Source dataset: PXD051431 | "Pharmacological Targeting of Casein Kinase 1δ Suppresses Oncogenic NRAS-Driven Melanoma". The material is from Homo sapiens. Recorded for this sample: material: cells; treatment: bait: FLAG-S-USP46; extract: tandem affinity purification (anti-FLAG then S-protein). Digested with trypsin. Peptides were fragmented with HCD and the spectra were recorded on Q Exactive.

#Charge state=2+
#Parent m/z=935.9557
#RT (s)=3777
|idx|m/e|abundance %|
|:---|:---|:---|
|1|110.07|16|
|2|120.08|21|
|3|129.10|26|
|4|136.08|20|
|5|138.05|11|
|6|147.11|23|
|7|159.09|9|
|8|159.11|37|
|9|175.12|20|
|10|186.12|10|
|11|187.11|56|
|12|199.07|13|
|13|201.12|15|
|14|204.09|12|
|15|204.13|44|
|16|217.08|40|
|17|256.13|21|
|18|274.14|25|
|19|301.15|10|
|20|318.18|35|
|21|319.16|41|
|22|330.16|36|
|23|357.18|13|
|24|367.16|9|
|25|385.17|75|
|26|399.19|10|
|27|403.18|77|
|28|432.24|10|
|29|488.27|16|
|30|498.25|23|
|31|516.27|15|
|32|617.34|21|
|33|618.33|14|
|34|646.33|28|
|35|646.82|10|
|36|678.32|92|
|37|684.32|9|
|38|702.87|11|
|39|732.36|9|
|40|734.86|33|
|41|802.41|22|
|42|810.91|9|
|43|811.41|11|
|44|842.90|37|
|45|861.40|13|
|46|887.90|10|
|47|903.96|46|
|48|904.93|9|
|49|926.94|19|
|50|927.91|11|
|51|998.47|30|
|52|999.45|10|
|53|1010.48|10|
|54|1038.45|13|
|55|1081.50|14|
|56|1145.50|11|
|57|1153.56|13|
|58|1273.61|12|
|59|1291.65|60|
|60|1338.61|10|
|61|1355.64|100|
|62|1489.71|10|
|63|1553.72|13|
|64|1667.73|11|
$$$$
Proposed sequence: SVSELPIM(ox)HQ(deam)DWLNGK
Confidence: about even, 55%
Other possibilities: SVSELPIM(ox)HQDWLN(deam)GK - about even, 45%
Observed mass: 1869.897 Da
Identified fragments (best match): {"1355.64": "y11", "678.32": "y11++", "403.18": "b4", "385.17": "b4-H2O", "187.11": "b2", "204.13": "y2", "217.08": "int(SE)", "159.11": "a2", "842.90": "y14++", "330.16": "int(SEL)", "318.18": "y3", "734.86": "y12++", "998.47": "y8", "129.10": "y1-H2O", "274.14": "b3", "498.25": "b5-H2O", "147.11": "y1", "617.34": "y5", "256.13": "b3-H2O", "926.94": "parent-H2O++", "488.27": "a5", "110.07": "Imm-H", "516.27": "b5", "1081.50": "y9-CH4SO", "861.40": "y7", "1553.72": "b13", "199.07": "int(SE-H2O)", "811.41": "y14-CH4SO++ isotope", "1145.50": "y9", "301.15": "y3-NH3", "186.12": "y2-H2O", "1338.61": "y11-NH3", "732.36": "y6", "810.91": "y14-CH4SO++", "159.09": "Imm-W"}